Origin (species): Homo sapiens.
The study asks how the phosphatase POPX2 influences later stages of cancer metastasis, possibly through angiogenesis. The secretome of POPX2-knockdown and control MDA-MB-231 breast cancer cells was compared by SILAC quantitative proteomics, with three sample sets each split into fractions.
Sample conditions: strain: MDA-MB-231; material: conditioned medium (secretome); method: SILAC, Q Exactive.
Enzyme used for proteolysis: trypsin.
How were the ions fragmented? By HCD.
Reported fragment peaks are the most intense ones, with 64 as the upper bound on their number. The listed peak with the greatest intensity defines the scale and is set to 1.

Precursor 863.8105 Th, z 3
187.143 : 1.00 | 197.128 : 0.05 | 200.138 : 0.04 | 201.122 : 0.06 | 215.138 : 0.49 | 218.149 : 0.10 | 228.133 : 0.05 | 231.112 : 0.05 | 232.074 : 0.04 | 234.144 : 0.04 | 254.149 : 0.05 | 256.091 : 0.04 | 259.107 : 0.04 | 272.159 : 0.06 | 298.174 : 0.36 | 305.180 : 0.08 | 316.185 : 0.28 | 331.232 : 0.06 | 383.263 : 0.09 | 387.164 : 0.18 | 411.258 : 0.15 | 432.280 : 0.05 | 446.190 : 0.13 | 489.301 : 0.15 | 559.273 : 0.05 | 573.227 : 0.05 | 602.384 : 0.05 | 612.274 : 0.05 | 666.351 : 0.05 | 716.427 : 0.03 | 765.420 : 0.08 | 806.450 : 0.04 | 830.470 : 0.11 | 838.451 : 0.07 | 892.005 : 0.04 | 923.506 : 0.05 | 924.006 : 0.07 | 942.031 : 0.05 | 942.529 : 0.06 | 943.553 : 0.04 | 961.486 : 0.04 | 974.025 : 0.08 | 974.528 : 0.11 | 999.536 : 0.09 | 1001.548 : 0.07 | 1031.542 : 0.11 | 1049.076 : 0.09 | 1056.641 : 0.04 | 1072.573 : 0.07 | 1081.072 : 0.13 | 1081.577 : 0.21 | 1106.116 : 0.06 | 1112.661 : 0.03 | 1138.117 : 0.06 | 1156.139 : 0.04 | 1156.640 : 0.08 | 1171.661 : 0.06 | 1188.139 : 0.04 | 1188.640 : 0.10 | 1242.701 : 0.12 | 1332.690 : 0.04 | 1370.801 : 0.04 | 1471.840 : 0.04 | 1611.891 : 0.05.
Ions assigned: 218.149 = y(2), 331.232 = y(3), 432.280 = y(4), 489.301 = y(5), 602.384 = y(6), 716.427 = y(7), 830.470 = y(8), 943.553 = y(9), 1056.641 = y(10), 1171.661 = y(11), 1242.701 = y(12), 1370.801 = y(13), 1471.840 = y(14), 838.451 = y(16)^2, 923.506 = y(18)^2, 974.025 = y(19)^2, 1031.542 = y(20)^2, 1081.072 = y(21)^2, 1188.139 = y(23)^2, 215.138 = b(2), 316.185 = b(3), 200.138 = y(2)-H2O, 201.122 = y(2)-NH3, 1611.891 = y(16)-CH4SO, 806.450 = y(16)-CH4SO^2, 942.031 = y(19)-CH4SO^2, 999.536 = y(20)-CH4SO^2, 1049.076 = y(21)-CH4SO^2, 1156.139 = y(23)-CH4SO^2, 197.128 = b(2)-H2O, 298.174 = b(3)-H2O, 411.258 = b(4)-H2O, 187.143 = a(2), 228.133 = internal IN, 254.149 = internal TGI-H2O, 272.159 = internal TGI, 924.006 = y(18)^2 isotope, 942.529 = y(19)-CH4SO^2 isotope, 974.528 = y(19)^2 isotope, 1081.577 = y(21)^2 isotope, 1156.640 = y(23)-CH4SO^2 isotope, 1188.640 = y(23)^2 isotope
ID: TLTLVDTGIGM[Oxidation]TKADLINNLGTIAK [50%]; or TLTIVDTGIGM[Oxidation]TKADLINNLGTIAK [50%]
I/L variants: identical fragment masses.
Neutral mass: 2588.410 Da